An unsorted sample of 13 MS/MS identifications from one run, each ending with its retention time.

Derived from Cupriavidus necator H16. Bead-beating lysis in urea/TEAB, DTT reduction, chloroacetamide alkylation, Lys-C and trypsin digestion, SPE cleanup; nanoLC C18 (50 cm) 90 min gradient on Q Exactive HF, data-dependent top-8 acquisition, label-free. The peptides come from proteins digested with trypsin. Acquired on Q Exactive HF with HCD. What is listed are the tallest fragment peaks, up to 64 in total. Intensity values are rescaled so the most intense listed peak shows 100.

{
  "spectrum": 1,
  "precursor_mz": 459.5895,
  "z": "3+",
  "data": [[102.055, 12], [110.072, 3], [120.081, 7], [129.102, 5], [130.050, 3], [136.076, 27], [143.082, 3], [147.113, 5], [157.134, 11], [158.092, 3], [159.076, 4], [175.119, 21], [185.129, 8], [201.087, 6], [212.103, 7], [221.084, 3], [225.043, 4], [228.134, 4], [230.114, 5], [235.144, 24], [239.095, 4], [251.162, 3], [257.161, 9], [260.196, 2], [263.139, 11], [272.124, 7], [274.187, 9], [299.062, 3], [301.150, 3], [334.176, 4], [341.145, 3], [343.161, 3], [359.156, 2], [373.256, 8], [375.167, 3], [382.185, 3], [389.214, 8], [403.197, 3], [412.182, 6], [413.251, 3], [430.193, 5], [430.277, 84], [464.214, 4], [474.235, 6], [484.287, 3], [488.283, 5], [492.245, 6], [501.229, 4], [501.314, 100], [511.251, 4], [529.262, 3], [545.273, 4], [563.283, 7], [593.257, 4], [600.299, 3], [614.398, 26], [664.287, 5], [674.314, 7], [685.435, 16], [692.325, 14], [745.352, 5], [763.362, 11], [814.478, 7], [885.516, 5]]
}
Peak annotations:
y1+ +R: 175.12
y2+ +V: 274.19
y3+ +V: 373.26
y4+ +G: 430.28
y5+ +A: 501.31
y5++: 251.16
y6+ +L: 614.40
y7+ +A: 685.44
y8+ +E: 814.48
y9+ +A: 885.52
b2+ +VY: 263.14
b3+ +A: 334.18
b5+ +SA: 492.25
b6+ +A: 563.28
b7+ +E: 692.33
b8+ +A: 763.36
y1-NH3+: 158.09
y2-NH3+: 257.16
y4-NH3+: 413.25
y5-NH3+: 484.29
b4-H2O+: 403.20
b5-H2O+: 474.24
b6-H2O+: 545.27
b7-H2O+: 674.31
b8-H2O+: 745.35
a2+: 235.14
internal AA: 143.08
internal AL-CO: 157.13
internal AS: 159.08
internal AL: 185.13
internal AE: 201.09
internal ASA-H2O: 212.10
internal AGV: 228.13
internal ASA: 230.11
internal AAE: 272.12
internal ASAA: 301.15
internal AAEA: 343.16
internal SAAE: 359.16
immonium E: 102.06
immonium Y: 136.08
Call: VYASAAEALAGVVR
ID confidence: secure
tR = 47.0 min

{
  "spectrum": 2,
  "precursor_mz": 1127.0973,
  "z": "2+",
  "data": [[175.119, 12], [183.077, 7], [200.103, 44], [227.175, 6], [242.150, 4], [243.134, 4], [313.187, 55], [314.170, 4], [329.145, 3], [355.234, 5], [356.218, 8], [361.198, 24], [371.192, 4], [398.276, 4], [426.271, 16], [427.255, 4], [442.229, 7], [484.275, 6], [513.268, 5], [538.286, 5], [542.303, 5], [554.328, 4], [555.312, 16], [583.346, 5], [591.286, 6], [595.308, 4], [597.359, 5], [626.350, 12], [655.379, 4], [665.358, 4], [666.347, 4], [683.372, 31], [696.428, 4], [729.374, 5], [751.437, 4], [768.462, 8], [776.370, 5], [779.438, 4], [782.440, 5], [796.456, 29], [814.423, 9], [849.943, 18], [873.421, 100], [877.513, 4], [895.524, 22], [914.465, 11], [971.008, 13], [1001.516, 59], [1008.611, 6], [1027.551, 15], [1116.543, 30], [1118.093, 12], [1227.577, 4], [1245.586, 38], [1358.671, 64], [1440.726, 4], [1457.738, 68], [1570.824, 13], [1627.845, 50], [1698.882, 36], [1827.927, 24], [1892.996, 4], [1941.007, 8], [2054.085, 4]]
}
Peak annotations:
y1+ +R: 175.12
y2+ +W: 361.20
y4+ +TE: 591.29
y7+ +GGA: 776.37
y8+ +P: 873.42
y9+ +K: 1001.52
y10+ +D: 1116.54
y11+ +E: 1245.59
y12+ +L: 1358.67
y13+ +V: 1457.74
y13++: 729.37
y14+ +I: 1570.82
y15+ +G: 1627.85
y15++: 814.42
y16+ +A: 1698.88
y16++: 849.94
y17+ +E: 1827.93
y17++: 914.47
y18+ +L: 1941.01
y18++: 971.01
y19+ +L: 2054.09
y19++: 1027.55
b2+ +AQ: 200.10
b3+ +L: 313.19
b4+ +L: 426.27
b5+ +E: 555.31
b6+ +A: 626.35
b7+ +G: 683.37
b8+ +I: 796.46
b9+ +V: 895.52
b10+ +L: 1008.61
b19+: 1893.00
y11-H2O+: 1227.58
b2-NH3+: 183.08
b5-NH3+: 538.29
b7-H2O+: 665.36
b7-NH3+: 666.35
b9-H2O+: 877.51
a4+: 398.28
a7+: 655.38
a8+: 768.46
prec-H2O++: 1118.09
internal LL: 227.18
internal QL: 242.15
internal LE: 243.13
internal LEA: 314.17
internal QLL: 355.23
internal LLE: 356.22
internal LEAG: 371.19
internal LLEA: 427.26
internal QLLE: 484.28
Call: AQLLEAGIVLEDKPGGATEWR
ID confidence: secure
tR = 48.1 min

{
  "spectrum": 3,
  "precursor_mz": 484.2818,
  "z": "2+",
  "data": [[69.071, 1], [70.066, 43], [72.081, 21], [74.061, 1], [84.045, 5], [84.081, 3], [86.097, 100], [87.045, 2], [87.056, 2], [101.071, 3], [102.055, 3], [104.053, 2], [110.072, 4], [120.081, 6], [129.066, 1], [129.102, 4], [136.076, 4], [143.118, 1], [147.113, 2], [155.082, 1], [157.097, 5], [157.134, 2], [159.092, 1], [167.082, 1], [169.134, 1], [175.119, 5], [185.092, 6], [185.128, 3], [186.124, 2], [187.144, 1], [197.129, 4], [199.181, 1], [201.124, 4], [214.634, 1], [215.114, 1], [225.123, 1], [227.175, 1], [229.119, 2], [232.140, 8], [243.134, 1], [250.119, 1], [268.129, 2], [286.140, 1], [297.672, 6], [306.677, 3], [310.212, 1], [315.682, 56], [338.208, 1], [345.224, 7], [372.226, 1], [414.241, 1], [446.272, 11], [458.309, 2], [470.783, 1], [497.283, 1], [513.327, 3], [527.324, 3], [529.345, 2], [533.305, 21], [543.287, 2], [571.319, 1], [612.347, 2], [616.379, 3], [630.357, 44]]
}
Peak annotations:
y1+ +R: 175.12
y2+ +G: 232.14
y3+ +I: 345.22
y4+ +T: 446.27
y5+ +S: 533.31
y6+ +P: 630.36
y6++: 315.68
y7++ +L: 372.23
b2+ +[-17.0265]-QL: 225.12
b3+ +L: 338.21
y2-NH3+: 215.11
y4-H2O++: 214.63
y6-H2O+: 612.35
y6-H2O++: 306.68
a1+: 84.05
a2+: 197.13
a3+: 310.21
internal PS-CO: 157.10
internal PS-H2O: 167.08
internal PS: 185.09
internal LL-CO: 199.18
internal LL: 227.18
internal PST-H2O: 268.13
internal PST: 286.14
immonium P: 70.07
immonium T: 74.06
immonium L/I: 86.10
immonium Q: 101.07
Call: [-17.0265]-QLLPSTIGR
ID confidence: secure
tR = 54.1 min

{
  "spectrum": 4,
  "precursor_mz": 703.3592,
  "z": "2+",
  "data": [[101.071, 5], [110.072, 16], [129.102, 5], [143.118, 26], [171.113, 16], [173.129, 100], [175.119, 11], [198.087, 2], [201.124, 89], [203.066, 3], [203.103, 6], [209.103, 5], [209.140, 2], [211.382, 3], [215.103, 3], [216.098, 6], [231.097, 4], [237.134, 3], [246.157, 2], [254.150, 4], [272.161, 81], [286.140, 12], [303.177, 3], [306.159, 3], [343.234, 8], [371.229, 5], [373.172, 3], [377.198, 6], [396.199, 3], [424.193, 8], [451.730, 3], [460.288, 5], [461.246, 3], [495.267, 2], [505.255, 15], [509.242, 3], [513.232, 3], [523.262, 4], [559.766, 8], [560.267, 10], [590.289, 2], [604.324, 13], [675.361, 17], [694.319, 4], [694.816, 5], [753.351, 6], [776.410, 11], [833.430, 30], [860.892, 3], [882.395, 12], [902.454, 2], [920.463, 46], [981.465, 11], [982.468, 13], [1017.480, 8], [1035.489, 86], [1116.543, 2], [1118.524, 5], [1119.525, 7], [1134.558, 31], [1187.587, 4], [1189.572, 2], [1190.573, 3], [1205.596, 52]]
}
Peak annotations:
y1+ +R: 175.12
y2+ +M: 306.16
y3+ +A: 377.20
y4+ +Q: 505.26
y5+ +V: 604.32
y6+ +A: 675.36
y7+ +T: 776.41
y8+ +G: 833.43
y9+ +S: 920.46
y10+ +D: 1035.49
y11+ +V: 1134.56
y12+ +A: 1205.60
b2+ +TV: 201.12
b3+ +A: 272.16
b4+ +V: 371.23
y9-H2O+: 902.45
y9-H2O++: 451.73
y10-H2O+: 1017.48
y10-H2O++: 509.24
y11-H2O+: 1116.54
y12-H2O+: 1187.59
b3-H2O+: 254.15
a2+: 173.13
a4+: 343.23
internal VA-CO: 143.12
internal VA: 171.11
internal DS: 203.07
internal VD: 215.10
internal AVD: 286.14
internal AVDS: 373.17
immonium Q: 101.07
Call: TVAVDSGTAVQAMR
ID confidence: secure
tR = 31.0 min

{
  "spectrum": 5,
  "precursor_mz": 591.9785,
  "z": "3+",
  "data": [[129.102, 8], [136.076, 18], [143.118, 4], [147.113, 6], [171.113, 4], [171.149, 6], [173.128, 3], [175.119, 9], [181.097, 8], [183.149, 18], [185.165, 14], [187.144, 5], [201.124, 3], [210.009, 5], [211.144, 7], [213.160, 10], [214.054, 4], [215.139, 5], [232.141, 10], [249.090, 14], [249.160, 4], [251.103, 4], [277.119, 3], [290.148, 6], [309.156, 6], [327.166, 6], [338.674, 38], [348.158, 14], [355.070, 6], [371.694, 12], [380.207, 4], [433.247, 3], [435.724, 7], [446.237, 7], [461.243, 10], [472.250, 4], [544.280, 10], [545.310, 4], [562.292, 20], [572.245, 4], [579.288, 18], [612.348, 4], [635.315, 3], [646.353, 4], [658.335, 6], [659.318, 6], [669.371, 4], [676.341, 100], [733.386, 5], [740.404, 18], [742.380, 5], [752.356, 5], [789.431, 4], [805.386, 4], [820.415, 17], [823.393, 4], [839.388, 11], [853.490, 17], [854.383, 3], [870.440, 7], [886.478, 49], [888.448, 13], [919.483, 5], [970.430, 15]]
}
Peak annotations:
y1+ +R: 175.12
y5+: 579.29
y5++: 290.15
y6+ +P: 676.34
y6++: 338.67
y7+ +L: 789.43
y8+ +P: 886.48
b2+ +TM[+15.9949]: 249.09
b3+ +V: 348.16
b4+ +I: 461.24
b5+ +T: 562.29
b8+ +PTQ: 888.45
y6-H2O+: 658.34
y6-NH3+: 659.32
b5-H2O+: 544.28
b7-H2O+: 742.38
b8-H2O+: 870.44
a4+: 433.25
internal PL-CO: 183.15
internal VI-CO: 185.17
internal IT-CO: 187.14
internal PL: 211.14
internal VI: 213.16
internal IT: 215.14
internal SY: 251.10
internal PTQ-H2O: 309.16
internal PTQ: 327.17
immonium Y: 136.08
Call: TM[+15.9949]VITPTQPLPPGSYR
ID confidence: secure
tR = 38.6 min

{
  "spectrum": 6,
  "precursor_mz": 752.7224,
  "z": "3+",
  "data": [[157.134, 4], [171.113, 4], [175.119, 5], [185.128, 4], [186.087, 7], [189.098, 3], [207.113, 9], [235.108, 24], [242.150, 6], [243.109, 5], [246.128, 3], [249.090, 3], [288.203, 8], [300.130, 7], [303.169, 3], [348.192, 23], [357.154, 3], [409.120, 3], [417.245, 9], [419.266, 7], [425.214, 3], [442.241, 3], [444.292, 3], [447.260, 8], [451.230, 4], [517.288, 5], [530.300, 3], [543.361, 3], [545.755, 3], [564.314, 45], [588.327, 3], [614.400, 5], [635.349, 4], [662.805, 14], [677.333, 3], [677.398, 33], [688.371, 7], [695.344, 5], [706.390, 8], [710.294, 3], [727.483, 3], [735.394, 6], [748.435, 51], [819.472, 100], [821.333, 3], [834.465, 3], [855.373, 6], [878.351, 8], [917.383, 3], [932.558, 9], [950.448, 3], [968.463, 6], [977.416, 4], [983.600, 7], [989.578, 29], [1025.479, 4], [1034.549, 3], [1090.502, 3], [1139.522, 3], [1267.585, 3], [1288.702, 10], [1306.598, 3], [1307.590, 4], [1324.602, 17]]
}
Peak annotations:
y2+ +RI: 288.20
y3+ +E: 417.25
y4+ +F: 564.31
y5+ +I: 677.40
y6+ +A: 748.44
y7+ +A: 819.47
y8+ +I: 932.56
y9+ +G: 989.58
y13+: 1288.70
b2+ +YA: 235.11
b3+ +L: 348.19
b4+ +V: 447.26
b6+ +TM[+15.9949]: 695.34
b7+ +C[+57.0215]: 855.37
b8+ +I: 968.46
b9+ +G: 1025.48
b11+ +GG: 1139.52
b12+ +Q: 1267.59
b13+ +G: 1324.60
b5-H2O+: 530.30
b6-H2O+: 677.33
b8-H2O+: 950.45
b13-H2O+: 1306.60
a2+: 207.11
a4+: 419.27
internal AL-CO: 157.13
internal IG: 171.11
internal AL: 185.13
internal GQ: 186.09
internal GIA: 242.15
internal GGQ: 243.11
internal TM[+15.9949]: 249.09
internal GGGQ: 300.13
internal TM[+15.9949]C[+57.0215]: 409.12
b13-H2O+ isotope: 1307.59
Call: YALVTM[+15.9949]C[+57.0215]IGGGQGIAAIFERI
ID confidence: secure
tR = 67.3 min

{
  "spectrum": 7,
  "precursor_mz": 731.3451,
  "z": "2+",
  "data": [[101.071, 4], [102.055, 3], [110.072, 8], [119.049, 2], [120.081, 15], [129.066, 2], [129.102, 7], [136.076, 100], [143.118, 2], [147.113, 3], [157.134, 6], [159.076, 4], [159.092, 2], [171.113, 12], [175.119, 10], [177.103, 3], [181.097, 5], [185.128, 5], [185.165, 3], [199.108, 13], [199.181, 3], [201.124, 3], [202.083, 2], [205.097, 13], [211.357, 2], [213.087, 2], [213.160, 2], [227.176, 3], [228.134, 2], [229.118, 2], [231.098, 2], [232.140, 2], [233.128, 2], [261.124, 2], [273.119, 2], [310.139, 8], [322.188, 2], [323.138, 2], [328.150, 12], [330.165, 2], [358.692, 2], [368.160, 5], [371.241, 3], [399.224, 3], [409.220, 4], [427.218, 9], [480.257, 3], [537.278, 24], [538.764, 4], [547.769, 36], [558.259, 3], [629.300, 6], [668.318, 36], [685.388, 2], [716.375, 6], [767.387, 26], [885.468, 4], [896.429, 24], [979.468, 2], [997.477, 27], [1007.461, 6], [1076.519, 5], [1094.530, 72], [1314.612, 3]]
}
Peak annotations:
y1+ +R: 175.12
y2+ +F: 322.19
y3+ +S: 409.22
y4+ +A: 480.26
y5+ +G: 537.28
y6+ +M: 668.32
y7+ +V: 767.39
y8+ +E: 896.43
y9+ +T: 997.48
y10+ +P: 1094.53
y10++: 547.77
y11++ +Y: 629.30
y12+ +G: 1314.61
b2+ +FG: 205.10
b3+ +Y: 368.16
y9-H2O+: 979.47
y10-H2O+: 1076.52
y10-H2O++: 538.76
a2+: 177.10
internal GA-CO: 101.07
internal GA: 129.07
internal AS: 159.08
internal PT-CO: 171.11
internal PT-H2O: 181.10
internal PT: 199.11
internal EV-CO: 201.12
internal TE-H2O: 213.09
internal EV: 229.12
internal TE: 231.10
internal YP-CO: 233.13
internal YP: 261.12
internal PTE-H2O: 310.14
internal PTE: 328.15
internal TEV: 330.17
internal PTEV: 427.22
internal PTEVM: 558.26
immonium E: 102.06
immonium F: 120.08
immonium Y: 136.08
Call: FGYPTEVMGASFR
ID confidence: secure
tR = 48.2 min

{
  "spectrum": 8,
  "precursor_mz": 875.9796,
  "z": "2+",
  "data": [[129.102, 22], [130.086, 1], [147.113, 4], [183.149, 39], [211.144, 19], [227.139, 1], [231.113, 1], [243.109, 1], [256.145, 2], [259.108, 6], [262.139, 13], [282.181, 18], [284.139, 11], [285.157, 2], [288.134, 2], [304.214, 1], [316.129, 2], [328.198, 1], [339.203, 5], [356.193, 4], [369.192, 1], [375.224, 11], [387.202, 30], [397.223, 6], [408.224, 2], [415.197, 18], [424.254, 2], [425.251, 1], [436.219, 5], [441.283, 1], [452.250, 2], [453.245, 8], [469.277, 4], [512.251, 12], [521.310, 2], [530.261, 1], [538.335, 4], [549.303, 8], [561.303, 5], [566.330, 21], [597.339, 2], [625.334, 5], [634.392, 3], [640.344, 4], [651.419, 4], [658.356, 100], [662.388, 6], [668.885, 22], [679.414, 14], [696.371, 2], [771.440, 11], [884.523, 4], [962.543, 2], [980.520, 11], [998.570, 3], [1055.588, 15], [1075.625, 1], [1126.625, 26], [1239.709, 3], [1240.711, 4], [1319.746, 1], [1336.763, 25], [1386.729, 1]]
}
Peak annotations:
y1+ +K: 147.11
y2+ +D: 262.14
y3+ +I: 375.22
y4+ +W: 561.30
y5+ +P: 658.36
y6+ +I: 771.44
y7+ +L: 884.52
y8+ +N: 998.57
y9+ +G: 1055.59
y10+ +A: 1126.63
y11+ +L: 1239.71
y12+ +P: 1336.76
y12++: 668.89
b2+ +[-17.0265]-QF: 259.11
b3+ +G: 316.13
b4+ +V: 415.20
b5+ +P: 512.25
b6+ +L: 625.33
b7+ +A: 696.37
b10+ +GNL: 980.52
y1-H2O+: 129.10
y1-NH3+: 130.09
y5-H2O+: 640.34
y12-NH3+: 1319.75
a2+: 231.11
a3+: 288.13
a4+: 387.20
a6+: 597.34
internal PL-CO: 183.15
internal PL: 211.14
internal AGN: 243.11
internal PW-CO: 256.15
internal PLA: 282.18
internal PW: 284.14
internal GNL: 285.16
internal PLAG: 339.20
internal LAGN: 356.19
internal IPW: 397.22
internal PLAGN: 453.25
internal PLAGNL: 566.33
y11+ isotope: 1240.71
Call: [-17.0265]-QFGVPLAGNLIPWIDK
ID confidence: secure
tR = 84.4 min

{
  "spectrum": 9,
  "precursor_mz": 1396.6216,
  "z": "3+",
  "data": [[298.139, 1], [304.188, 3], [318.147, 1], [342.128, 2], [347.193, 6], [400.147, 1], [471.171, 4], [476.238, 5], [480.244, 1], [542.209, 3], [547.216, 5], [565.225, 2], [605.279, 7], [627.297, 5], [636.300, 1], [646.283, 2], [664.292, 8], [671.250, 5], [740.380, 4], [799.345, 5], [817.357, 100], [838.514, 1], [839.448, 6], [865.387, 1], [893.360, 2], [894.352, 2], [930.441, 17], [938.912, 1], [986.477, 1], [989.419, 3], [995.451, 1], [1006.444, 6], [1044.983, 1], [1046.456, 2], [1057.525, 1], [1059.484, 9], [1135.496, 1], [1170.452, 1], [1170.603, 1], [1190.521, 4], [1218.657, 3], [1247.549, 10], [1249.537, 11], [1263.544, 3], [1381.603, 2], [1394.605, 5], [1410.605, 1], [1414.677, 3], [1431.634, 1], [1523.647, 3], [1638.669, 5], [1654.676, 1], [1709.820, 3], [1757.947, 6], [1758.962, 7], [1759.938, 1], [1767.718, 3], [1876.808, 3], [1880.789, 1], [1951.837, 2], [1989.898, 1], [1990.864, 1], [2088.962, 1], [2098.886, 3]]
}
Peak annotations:
y3+ +AEK: 347.19
y4+ +E: 476.24
y5+ +E: 605.28
y7+ +PD: 817.36
y8+ +I: 930.44
y9+ +E: 1059.48
y10+ +M: 1190.52
y11+ +G: 1247.55
y12+ +F: 1394.61
y13+ +E: 1523.65
y14+ +D: 1638.67
y15+ +E: 1767.72
y16+ +L: 1880.79
y17+ +A: 1951.84
b5+: 565.23
b6+ +V: 664.29
b8+ +ND: 893.36
b9+ +L: 1006.44
b12+ +GAD: 1249.54
y7-H2O+: 799.35
b4-H2O+: 400.15
b5-H2O+: 547.22
b6-H2O+: 646.28
b9-NH3+: 989.42
b10-NH3+: 1046.46
b14-H2O+: 1431.63
b18-NH3+: 1876.81
b19-NH3+: 1989.90
b20-NH3+: 2088.96
a6+: 636.30
internal PDE: 342.13
internal PDEE: 471.17
internal PDEEA: 542.21
internal PDEEAE: 671.25
Call: NESSFVNDLGADSLDTVELVMALEDEFGMEIPDEEAEK
ID confidence: secure
tR = 88.1 min

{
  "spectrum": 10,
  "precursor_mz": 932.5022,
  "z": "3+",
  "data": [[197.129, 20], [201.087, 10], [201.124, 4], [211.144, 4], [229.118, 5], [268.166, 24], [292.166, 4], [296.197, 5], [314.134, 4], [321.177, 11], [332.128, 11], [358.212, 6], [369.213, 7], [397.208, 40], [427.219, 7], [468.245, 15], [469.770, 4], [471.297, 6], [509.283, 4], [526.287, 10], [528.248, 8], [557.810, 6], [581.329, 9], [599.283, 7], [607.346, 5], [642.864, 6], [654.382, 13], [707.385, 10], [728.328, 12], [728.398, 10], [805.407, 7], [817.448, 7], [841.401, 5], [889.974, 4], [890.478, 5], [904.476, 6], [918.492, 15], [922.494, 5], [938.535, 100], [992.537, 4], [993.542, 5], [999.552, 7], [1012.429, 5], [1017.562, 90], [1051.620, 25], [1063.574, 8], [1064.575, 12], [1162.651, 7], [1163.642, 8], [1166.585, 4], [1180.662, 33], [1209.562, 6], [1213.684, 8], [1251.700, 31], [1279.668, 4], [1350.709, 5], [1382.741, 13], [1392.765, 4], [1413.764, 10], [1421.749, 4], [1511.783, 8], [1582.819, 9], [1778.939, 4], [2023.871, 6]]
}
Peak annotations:
y3+ +SSK: 321.18
y4+ +F: 468.25
y5+ +L: 581.33
y6+ +F: 728.40
y8+ +PL: 938.54
y8++: 469.77
y9+ +L: 1051.62
y10+ +E: 1180.66
y11+ +A: 1251.70
y12+ +M: 1382.74
y13+ +E: 1511.78
y14+ +A: 1582.82
y16+ +PV: 1778.94
y16++: 889.97
b2+ +LS: 201.12
b7+: 805.41
b8+ +L: 918.49
b9+ +V: 1017.56
b9++: 509.28
b10++ +P: 557.81
b11+ +V: 1213.68
b11++: 607.35
b12++ +A: 642.86
b13+ +E: 1413.76
b13++: 707.39
y10-H2O+: 1162.65
y10-NH3+: 1163.64
b9-H2O+: 999.55
internal VP: 197.13
internal AE: 201.09
internal LP: 211.14
internal DL: 229.12
internal PVA: 268.17
internal YK: 292.17
internal VPV: 296.20
internal PTD: 314.13
internal AEM: 332.13
internal PLF: 358.21
internal PVAE: 397.21
internal PTDL: 427.22
internal LPLF: 471.30
internal PTDLV: 526.29
internal PVAEM: 528.25
internal PVAEMA: 599.28
y16++ isotope: 890.48
Call: LSYKPTDLVPVAEMAELPLFLFSSK
ID confidence: secure
tR = 77.3 min

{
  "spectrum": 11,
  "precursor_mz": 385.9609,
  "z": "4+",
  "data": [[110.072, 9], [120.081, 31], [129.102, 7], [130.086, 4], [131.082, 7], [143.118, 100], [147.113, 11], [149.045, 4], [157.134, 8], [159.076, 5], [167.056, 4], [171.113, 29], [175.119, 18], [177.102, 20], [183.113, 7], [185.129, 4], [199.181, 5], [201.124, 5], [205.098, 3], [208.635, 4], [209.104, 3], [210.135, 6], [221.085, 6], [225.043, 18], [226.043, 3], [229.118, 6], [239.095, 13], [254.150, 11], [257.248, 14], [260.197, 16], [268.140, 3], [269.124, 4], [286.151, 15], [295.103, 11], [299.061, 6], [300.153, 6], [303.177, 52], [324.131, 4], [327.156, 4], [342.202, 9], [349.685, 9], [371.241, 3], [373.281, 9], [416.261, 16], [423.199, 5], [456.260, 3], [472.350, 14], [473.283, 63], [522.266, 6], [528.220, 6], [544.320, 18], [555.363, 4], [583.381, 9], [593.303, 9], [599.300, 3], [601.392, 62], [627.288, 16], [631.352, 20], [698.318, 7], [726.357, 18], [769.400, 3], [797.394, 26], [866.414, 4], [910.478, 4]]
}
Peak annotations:
y1+ +R: 175.12
y2+ +Q: 303.18
y3+ +I: 416.26
y3++: 208.64
y4+ +G: 473.28
y5+ +A: 544.32
y6+ +S: 631.35
b2+ +GF: 205.10
b5+ +AHD: 528.22
b6+ +V: 627.29
b7+ +V: 726.36
b8+ +A: 797.39
b9+ +L: 910.48
y2-NH3+: 286.15
y4-NH3+: 456.26
a2+: 177.10
a8+: 769.40
internal SA-CO: 131.08
internal AL-CO: 157.13
internal SA: 159.08
internal LS-H2O: 183.11
internal AL: 185.13
internal LS: 201.12
internal AH: 209.10
internal AHD: 324.13
internal AHDV: 423.20
immonium H: 110.07
immonium F: 120.08
Call: GFAHDVVALSAGIQR
ID confidence: secure
Probable co-eluting peptide: GLEVILK [z=2] - y1+ 147.11, b2+ 171.11, y2+ 260.20, b3+ 300.15, y3+ 373.28, y4+ 472.35, y5+ 601.39
tR = 41.1 min

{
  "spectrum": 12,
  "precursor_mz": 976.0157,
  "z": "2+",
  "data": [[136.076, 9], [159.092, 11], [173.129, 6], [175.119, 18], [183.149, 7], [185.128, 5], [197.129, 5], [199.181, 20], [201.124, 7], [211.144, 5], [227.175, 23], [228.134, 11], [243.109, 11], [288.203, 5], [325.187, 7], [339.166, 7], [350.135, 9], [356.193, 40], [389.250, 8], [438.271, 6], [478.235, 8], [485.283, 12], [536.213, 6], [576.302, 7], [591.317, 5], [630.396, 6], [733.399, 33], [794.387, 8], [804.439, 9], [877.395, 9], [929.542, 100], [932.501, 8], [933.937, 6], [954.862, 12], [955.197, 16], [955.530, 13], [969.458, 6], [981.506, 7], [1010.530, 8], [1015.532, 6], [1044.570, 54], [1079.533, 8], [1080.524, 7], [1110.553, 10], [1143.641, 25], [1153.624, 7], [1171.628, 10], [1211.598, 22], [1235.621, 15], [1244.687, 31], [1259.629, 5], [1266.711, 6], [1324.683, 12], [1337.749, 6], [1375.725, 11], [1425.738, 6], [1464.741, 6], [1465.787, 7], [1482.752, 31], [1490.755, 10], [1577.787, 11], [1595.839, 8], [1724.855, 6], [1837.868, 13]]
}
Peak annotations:
y1+ +R: 175.12
y2+ +L: 288.20
y3+ +T: 389.25
y6+ +GAI: 630.40
y9+ +PTT: 929.54
y10+ +D: 1044.57
y11+ +V: 1143.64
y12+ +T: 1244.69
y13+ +M: 1375.73
y14+ +D: 1490.76
y15+ +S: 1577.79
y16+ +F: 1724.86
b2+ +LL: 227.18
b5+ +FSD: 576.30
a2+: 199.18
internal TV-CO: 173.13
internal AI: 185.13
internal TV: 201.12
internal FSD: 350.14
Call: LLFSDMTVDPTTGAITLR
ID confidence: secure
Probable co-eluting peptide: INQIGTLTETFAAIEMAK [z=2] - b2+ 228.13, b3+ 356.19, y4+ 478.24, y5+ 591.32, y9+ 981.51, y10+ 1110.55, y11+ 1211.60, y12+ 1324.68, y13+ 1425.74, y14+ 1482.75, y15+ 1595.84
tR = 62.6 min

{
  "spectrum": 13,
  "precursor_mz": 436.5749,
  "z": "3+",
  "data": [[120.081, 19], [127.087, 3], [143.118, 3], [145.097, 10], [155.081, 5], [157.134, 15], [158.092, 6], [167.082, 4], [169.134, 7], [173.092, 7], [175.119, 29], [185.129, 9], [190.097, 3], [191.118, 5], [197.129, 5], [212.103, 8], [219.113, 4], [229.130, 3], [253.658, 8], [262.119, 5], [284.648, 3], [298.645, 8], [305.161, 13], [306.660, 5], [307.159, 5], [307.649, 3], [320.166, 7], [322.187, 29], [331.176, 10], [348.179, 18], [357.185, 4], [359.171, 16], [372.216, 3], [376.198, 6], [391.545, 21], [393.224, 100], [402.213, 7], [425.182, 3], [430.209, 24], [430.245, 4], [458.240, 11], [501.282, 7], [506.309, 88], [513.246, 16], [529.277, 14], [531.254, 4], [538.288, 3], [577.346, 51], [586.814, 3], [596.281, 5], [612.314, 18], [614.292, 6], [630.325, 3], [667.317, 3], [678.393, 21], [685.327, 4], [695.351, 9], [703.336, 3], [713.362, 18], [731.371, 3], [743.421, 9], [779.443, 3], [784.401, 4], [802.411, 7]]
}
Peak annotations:
y1+ +R: 175.12
y2+ +F: 322.19
y3+ +A: 393.22
y4+ +L: 506.31
y4++: 253.66
y5+ +A: 577.35
y6+ +T: 678.39
y7+ +T: 779.44
b2+ +VP: 197.13
b5+ +GGF: 458.24
b6+ +A: 529.28
b7+ +T: 630.33
b8+ +T: 731.37
b9+ +A: 802.41
y1-NH3+: 158.09
y2-NH3+: 305.16
y3-NH3+: 376.20
b7-H2O+: 612.31
b8-H2O+: 713.36
b9-H2O+: 784.40
a2+: 169.13
a5+: 430.25
a6+: 501.28
internal PG-CO: 127.09
internal AT-CO: 145.10
internal PG: 155.08
internal AL-CO: 157.13
internal AT: 173.09
internal AL: 185.13
internal FA-CO: 191.12
internal PGG: 212.10
internal FA: 219.11
internal GGF: 262.12
internal PGGF: 359.17
internal PGGFA: 430.21
internal PGGFAT: 531.25
immonium F: 120.08
Call: VPGGFATTALAFR
ID confidence: secure
tR = 48.7 min